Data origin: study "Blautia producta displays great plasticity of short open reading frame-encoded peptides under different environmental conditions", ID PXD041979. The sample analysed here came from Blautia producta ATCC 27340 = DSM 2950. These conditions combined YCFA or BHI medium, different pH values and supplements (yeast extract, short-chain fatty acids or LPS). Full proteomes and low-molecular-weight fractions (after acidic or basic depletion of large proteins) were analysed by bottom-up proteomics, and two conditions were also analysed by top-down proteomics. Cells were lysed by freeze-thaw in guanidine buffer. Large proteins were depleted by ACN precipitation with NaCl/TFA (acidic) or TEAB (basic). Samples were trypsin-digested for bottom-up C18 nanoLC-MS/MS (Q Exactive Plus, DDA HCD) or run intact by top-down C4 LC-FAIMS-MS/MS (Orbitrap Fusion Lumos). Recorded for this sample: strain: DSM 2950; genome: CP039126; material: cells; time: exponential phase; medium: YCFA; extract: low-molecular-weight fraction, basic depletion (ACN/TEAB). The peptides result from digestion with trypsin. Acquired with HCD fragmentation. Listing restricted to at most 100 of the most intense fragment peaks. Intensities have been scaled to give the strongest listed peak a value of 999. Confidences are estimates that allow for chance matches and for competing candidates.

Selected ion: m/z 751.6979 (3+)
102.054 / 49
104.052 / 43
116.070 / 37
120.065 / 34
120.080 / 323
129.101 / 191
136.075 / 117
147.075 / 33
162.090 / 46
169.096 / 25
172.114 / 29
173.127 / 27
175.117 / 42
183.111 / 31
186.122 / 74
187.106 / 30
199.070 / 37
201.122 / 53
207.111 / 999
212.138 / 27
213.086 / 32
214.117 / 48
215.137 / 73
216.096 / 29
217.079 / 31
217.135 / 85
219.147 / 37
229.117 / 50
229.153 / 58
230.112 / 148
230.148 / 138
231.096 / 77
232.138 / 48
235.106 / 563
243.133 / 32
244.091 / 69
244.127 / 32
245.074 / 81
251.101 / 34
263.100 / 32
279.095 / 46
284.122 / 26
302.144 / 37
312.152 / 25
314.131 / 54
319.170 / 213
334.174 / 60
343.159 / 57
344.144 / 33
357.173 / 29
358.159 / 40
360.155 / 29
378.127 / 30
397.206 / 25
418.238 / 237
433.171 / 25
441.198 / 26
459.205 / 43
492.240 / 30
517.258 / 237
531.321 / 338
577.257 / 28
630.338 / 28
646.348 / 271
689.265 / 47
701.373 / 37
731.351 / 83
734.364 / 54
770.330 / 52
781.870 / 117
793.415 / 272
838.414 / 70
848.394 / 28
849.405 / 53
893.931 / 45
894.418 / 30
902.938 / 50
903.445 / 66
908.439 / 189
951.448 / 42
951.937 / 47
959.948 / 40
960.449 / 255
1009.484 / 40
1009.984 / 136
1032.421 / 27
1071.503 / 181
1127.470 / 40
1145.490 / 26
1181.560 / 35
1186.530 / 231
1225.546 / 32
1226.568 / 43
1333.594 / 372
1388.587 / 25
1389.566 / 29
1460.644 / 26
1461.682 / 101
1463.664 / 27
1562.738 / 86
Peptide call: SFVN[+0.9840]EITKFDYDFDLVSGR 0.65; SFVNEITKFDYDFDLVSGR with an M+1 precursor 0.35
Source protein: HPr family phosphocarrier protein (GXM18_20570, A0ABX6JC16)
Fragment ions, taking the likeliest candidate: 175.117 (y1) | 232.138 (y2) | 319.170 (y3) | 418.238 (y4) | 531.321 (y5) | 646.348 (y6) | 793.415 (y7) | 908.439 (y8) | 1071.503 (y9) | 1186.530 (y10) | 1333.594 (y11) | 1461.682 (y12) | 731.351 (y12++) | 1562.738 (y13) | 781.870 (y13++) | 838.414 (y14++) | 902.938 (y15++) | 960.449 (y16++) | 1009.984 (y17++) | 235.106 (b2) | 334.174 (b3) | 1460.644 (b12) | 302.144 (y3-NH3) | 893.931 (y15-H2O++) | 894.418 (y15-NH3++) | 951.448 (y16-H2O++) | 951.937 (y16-NH3++) | 903.445 (b8-NH3) | 207.111 (a2) | 169.096 (VS-H2O internal) | 187.106 (VS internal) | 201.122 (DL-CO internal) | 212.138 (TK-H2O internal) | 215.137 (IT internal) | 217.079 (N[+0.9840]E-CO internal) | 229.117 (DL internal) | 230.148 (TK internal) | 243.133 (EI internal) | 244.127 (VSG internal) | 245.074 (N[+0.9840]E internal) | 251.101 (DY-CO internal) | 263.100 (FD internal) | 279.095 (DY internal) | 344.144 (VN[+0.9840]E internal) | 358.159 (N[+0.9840]EI internal) | 378.127 (DFD internal) | 459.205 (N[+0.9840]EIT internal) | 492.240 (TKFD internal) | 102.054 (imm(E)) | 120.080 (imm(F)) | 136.075 (imm(Y))